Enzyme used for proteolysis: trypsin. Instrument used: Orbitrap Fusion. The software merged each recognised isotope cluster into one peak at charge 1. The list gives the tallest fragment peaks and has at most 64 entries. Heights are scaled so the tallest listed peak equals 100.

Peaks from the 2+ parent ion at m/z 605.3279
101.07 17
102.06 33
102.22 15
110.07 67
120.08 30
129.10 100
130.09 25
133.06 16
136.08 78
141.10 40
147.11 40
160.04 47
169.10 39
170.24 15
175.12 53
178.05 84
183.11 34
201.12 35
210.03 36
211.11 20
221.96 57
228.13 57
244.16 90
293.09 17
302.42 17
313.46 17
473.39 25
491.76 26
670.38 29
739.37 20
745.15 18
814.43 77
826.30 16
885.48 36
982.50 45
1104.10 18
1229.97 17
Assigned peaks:
129.10 y1-H2O
244.16 y2
814.43 y8
228.13 b2
982.50 y10
147.11 y1
885.48 y9
670.38 y6
491.76 y10 2+
130.09 y1-NH3
211.11 b2-NH3
Leading candidate: LNPAGSPSVE[+14.0157]PK
Probability correct: 0.85
Lower-ranked matches: other (0.15)
Mods: methylation on E10
Chemical formula: C53H88N14O18
Calculated mass: 1208.6401 Da
Precursor mass error: +0.9 ppm
Share of listed intensity explained: 39%
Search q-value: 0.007
Residues whose order the peaks leave open: L1-N2, G5-S6, P7-E10